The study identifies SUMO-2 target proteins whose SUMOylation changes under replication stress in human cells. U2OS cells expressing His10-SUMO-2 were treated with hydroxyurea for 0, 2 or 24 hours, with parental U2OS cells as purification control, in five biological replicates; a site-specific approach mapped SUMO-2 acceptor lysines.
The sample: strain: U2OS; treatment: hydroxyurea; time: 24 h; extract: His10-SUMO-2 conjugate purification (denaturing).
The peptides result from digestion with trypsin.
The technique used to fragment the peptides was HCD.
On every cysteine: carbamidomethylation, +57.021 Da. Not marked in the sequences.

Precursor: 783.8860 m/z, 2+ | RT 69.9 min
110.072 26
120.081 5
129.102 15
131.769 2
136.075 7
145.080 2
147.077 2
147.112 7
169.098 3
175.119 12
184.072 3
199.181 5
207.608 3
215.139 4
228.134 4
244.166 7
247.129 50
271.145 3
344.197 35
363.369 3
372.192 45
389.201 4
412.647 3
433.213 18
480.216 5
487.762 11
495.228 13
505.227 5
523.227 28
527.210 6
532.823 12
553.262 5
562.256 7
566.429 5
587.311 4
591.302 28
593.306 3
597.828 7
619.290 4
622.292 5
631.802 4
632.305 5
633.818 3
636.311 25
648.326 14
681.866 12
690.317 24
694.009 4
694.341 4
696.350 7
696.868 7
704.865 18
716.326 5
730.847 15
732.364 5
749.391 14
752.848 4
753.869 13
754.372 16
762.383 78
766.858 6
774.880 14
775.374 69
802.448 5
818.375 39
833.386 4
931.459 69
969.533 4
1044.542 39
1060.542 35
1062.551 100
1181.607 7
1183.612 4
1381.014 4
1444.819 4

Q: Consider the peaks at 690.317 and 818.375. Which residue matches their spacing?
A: It works out to 128.058, which fits glutamine (Q) (residue mass 128.059).

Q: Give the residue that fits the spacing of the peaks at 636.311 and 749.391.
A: Observed 113.080, residue mass 113.084, matched to leucine or isoleucine (L/I).

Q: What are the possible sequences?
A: [+43.0058]-DLNHLLQQESGNR (almost certain)

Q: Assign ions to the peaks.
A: 110.072 is immonium H | 175.119 is y1 | 228.134 is internal-LN | 433.213 is y4 | 495.228 is a4 | 523.227 is b4 | 562.256 is y5 | 591.302 is y10²⁺ | 619.290 is b5-NH3 | 636.311 is b5 | 648.326 is y11²⁺ | 690.317 is y6 | 696.350 is y12-NH3²⁺ | 704.865 is y12²⁺ | 732.364 is b6-NH3 | 749.391 is b6 | 774.880 is precursor-H2O²⁺ | 775.374 is precursor-NH3²⁺ | 818.375 is y7 | 931.459 is y8 | 1044.542 is y9 | 1181.607 is y10